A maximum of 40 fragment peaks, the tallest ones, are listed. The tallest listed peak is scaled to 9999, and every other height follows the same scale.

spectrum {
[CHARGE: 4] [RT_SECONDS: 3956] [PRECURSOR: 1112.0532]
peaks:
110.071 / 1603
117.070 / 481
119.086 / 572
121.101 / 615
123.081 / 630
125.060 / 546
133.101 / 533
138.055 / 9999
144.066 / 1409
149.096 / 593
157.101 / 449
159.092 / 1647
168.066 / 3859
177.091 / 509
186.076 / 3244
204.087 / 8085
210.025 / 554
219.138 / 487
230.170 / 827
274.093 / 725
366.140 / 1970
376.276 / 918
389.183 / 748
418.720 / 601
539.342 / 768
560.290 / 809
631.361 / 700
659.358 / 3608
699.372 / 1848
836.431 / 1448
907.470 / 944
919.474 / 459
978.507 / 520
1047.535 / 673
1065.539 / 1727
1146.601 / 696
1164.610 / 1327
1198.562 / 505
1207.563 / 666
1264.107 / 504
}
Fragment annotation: {"376.276": "y1+", "539.342": "y2+", "699.372": "y3+", "836.431": "y4+", "418.720": "y4++", "907.470": "y5+", "978.507": "y6+", "1065.539": "y7+", "1164.610": "y8+", "560.290": "b3+", "659.358": "b4+", "919.474": "b6+", "1047.535": "b7+", "1146.601": "b8+", "631.361": "a4+", "389.183": "PYQ internal", "110.071": "imm H", "159.092": "imm W", "230.170": "whole tag"}
Likeliest peptide: (tmt)-ENSVPYQVSLNSGYHFC(cam)GGSLINDQWVVSAAHC(cam)YK(tmt), probable
Formula: C192[13C]8H296N50[15N]2O59S2 | Error: +9.6 ppm | Matched intensity: 37% | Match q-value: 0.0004 | Observed mass: 4444.184 Da

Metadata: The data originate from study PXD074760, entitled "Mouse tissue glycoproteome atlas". Species of origin: Mus musculus. This study builds a tissue-resolved N-glycoproteome and proteome atlas of adult male and female C57BL/6N mice across 19 tissues to find sex-linked glycosylation differences. For each tissue, digests from five male and five female mice plus a pooled reference were TMT11plex-labelled, then analysed as HILIC-enriched glycopeptide and unenriched peptide fractions. RIPA lysis, acetone precipitation, reduction/alkylation, trypsin digestion, TMT11plex labelling per tissue (5 male, 5 female, pooled reference), ZIC-HILIC glycopeptide enrichment; nanoLC on Aurora column, Orbitrap Exploris 240, positive DDA, stepped HCD for glycopeptides. Recorded for this sample: strain: C57BL/6N; material: small intestine; extract: glycopeptide enriched (ZIC-HILIC); sex: 5 male and 5 female mice plus pooled reference in one TMT set. Proteolysis: trypsin. The peptide ions were fragmented by HCD; the mass spectrometer was Orbitrap Exploris 240.